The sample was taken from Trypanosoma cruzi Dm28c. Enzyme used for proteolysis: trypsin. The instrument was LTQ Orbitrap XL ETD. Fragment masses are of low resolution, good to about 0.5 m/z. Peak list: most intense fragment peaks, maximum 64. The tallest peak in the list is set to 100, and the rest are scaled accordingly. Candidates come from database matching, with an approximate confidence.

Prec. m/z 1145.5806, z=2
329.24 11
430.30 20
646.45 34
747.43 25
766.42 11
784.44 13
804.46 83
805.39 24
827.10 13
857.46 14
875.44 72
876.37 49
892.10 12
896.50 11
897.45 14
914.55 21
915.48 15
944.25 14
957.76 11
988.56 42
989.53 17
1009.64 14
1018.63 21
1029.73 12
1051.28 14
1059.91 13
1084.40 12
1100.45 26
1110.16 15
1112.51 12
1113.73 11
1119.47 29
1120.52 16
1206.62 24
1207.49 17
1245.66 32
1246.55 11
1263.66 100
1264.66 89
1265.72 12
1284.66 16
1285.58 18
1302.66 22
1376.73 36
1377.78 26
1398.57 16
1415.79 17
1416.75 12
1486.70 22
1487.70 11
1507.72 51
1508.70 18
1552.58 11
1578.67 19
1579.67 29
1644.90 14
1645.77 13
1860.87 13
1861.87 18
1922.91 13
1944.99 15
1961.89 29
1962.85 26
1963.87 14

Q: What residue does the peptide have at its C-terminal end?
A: Arginine, i.e. R.

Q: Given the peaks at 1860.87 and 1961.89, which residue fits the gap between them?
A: Here the gap is 101.02, a match for threonine (T) with its residue mass of 101.05.

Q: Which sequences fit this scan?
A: {"ALAIGANTAMLGSMLAGTSETPGR": "99%"}

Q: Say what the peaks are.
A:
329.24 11 y3
430.30 20 y4
646.45 34 y6
747.43 25 y7
766.42 11 b9-NH3
784.44 13 unassigned
804.46 83 y8
805.39 24 y8+i
827.10 13 unassigned
857.46 14 y9-H2O
875.44 72 y9
876.37 49 y9+i
892.10 12 unassigned
896.50 11 b10-H2O
897.45 14 b10-NH3
914.55 21 b10
915.48 15 b10+i
944.25 14 unassigned
957.76 11 unassigned
988.56 42 y10
989.53 17 y10+i
1009.64 14 b11-H2O
1018.63 21 unassigned
1029.73 12 unassigned
1051.28 14 unassigned
1059.91 13 unassigned
1084.40 12 unassigned
1100.45 26 unassigned
1110.16 15 y23(2+)
1112.51 12 unassigned
1113.73 11 unassigned
1119.47 29 y11
1120.52 16 y11+i
1206.62 24 y12
1207.49 17 y12+i
1245.66 32 y13-H2O
1246.55 11 y13-H2O+i
1263.66 100 y13
1264.66 89 y13+i
1265.72 12 unassigned
1284.66 16 b14-H2O
1285.58 18 b14-NH3
1302.66 22 b14
1376.73 36 y14
1377.78 26 y14+i
1398.57 16 unassigned
1415.79 17 b15
1416.75 12 b15+i
1486.70 22 b16
1487.70 11 b16+i
1507.72 51 y15
1508.70 18 y15+i
1552.58 11 unassigned
1578.67 19 y16
1579.67 29 unassigned
1644.90 14 b18
1645.77 13 b18+i
1860.87 13 b20
1861.87 18 b20+i
1922.91 13 unassigned
1944.99 15 b21-NH3
1961.89 29 b21
1962.85 26 b21+i
1963.87 14 unassigned

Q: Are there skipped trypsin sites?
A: No site was missed.

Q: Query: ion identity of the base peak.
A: At m/z 1263.66 the ion is y13, which denotes the last 13 residues (GSMLAGTSETPGR), charge 1+.